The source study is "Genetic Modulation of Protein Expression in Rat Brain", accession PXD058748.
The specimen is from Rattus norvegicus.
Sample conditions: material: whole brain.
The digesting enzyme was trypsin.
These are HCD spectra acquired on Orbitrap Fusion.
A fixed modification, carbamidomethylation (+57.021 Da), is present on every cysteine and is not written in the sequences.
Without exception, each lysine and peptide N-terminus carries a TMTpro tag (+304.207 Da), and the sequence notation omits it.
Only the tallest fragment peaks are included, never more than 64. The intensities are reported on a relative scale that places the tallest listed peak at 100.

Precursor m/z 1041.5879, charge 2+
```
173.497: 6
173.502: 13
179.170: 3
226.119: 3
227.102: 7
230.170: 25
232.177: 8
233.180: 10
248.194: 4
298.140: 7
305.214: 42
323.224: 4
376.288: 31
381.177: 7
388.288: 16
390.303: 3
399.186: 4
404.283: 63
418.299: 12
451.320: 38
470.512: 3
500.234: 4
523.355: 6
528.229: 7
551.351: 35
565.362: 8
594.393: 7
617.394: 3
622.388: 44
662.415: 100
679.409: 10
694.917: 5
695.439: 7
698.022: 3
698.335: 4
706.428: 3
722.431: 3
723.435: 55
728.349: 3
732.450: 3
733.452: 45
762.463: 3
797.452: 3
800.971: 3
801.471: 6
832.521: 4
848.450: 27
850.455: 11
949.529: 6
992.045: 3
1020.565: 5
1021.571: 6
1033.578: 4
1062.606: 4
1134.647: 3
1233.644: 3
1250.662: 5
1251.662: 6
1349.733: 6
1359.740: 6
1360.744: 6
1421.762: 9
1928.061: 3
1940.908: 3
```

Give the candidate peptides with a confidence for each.
VFATPEATEVAPNK
How sure: very strong
Competing matches: none

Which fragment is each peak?
ion	m/z
PE internal	227.102
PEA internal	298.140
cleaved tag	305.214
a1	376.288
ATPE internal	399.186
b1	404.283
y1	451.320
a2	523.355
PEATE internal	528.229
b2	551.351
y2	565.362
a3	594.393
b3	622.388
y3	662.415
a4	695.439
b4	723.435
y4	733.452
y5	832.521
b6	949.529
b7	1020.565
y7	1062.606
b9	1250.662
b9 iso1	1251.662
b10	1349.733
y10	1359.740
y10 iso1	1360.744